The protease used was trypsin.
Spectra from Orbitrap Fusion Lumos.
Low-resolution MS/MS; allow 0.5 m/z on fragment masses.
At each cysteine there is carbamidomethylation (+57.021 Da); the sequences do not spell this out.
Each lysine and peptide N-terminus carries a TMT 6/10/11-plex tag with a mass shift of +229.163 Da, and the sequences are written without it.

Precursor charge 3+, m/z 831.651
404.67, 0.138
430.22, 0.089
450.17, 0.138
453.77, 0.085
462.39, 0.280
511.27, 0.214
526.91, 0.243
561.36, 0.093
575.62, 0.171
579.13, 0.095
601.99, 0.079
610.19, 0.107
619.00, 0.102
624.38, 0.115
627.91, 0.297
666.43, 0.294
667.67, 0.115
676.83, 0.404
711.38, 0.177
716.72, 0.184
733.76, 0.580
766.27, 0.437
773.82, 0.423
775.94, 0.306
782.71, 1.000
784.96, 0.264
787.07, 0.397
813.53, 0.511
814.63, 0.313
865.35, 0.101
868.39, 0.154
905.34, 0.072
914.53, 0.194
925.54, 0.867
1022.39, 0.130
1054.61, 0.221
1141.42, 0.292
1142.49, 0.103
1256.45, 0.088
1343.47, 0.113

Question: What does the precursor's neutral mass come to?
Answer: 2491.931 Da, found by subtracting 1.00728 from the m/z and multiplying the difference by 3.

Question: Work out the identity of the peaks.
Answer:
mz,ion
404.67,b6-H3PO4++
430.22,b2
450.17,y4
453.77,b6++
462.39,b7-H3PO4++
511.27,b7++
526.91,b8-H3PO4++
561.36,y5-H2O
579.13,y5
624.38,b4
627.91,b10-H3PO4++
666.43,y6
676.83,b10++
711.38,b11-H2O++
775.94,b12-H2O++
784.96,b12++
813.53,b13++
865.35,b15-H3PO4++
868.39,y8
905.34,b15-H2O++
914.53,b15++
925.54,y9
1022.39,b17++
1054.61,y10
1141.42,y11
1142.49,y11 isotope
1256.45,y12
1343.47,y13

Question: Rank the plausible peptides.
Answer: AEGHS(ph)DDESDSEGSDSESTSR
Certainty: 0.99